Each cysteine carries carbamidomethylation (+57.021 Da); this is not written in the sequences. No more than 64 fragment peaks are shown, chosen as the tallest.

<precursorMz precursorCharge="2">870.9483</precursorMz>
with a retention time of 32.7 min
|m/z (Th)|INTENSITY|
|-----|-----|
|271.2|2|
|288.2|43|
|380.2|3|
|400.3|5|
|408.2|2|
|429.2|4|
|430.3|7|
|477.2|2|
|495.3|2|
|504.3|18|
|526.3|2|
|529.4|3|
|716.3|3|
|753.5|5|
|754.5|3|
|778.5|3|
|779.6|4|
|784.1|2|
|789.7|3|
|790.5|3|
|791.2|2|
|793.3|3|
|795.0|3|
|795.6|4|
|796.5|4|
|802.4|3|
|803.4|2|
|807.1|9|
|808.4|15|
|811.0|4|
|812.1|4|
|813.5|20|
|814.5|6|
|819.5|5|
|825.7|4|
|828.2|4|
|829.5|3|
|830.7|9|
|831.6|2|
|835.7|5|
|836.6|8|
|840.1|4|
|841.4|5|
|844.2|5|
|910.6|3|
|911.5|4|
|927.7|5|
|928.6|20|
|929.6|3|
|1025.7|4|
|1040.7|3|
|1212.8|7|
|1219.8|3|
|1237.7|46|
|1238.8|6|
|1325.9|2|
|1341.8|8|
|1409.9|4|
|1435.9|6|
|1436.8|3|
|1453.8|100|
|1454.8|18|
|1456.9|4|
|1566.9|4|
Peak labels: 288.2 = y2 +IR, 504.3 = y4 +TD, 813.5 = y7 +PPD, 927.7 = y8 +N, 1040.7 = y9 +L, 1212.8 = y11 +AT, 1341.8 = y12 +E, 1456.9 = y13 +D, 807.1 = y14^2 +R, 400.3 = b3 +KRD, 529.4 = b4 +E, 814.5 = b7 +ATL, 928.6 = b8 +N, 1025.7 = b9 +P, 1237.7 = b11 +PD, 1453.8 = b13 +TD, 1566.9 = b14 +I, 271.2 = y2-17, 911.5 = b8-17, 1219.8 = b11-18, 1435.9 = b13-18, 929.6 = b8 isotope, 1238.8 = b11 isotope, 1454.8 = b13 isotope
Peptide candidates:
#1 KRDEATLNPPDTDIR | firm, 99%
Theoretical neutral mass: 1739.8802 Da; Precursor mass error: +1.0 ppm; Bond coverage: 11 of 14; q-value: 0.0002; Precursor neutral mass: 1739.882 Da; Order taken from the database: A5-T6, P10-D11, T12-D13

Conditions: Proteins were subjected to digestion with trypsin. Fragment m/z values are accurate only to about 0.5.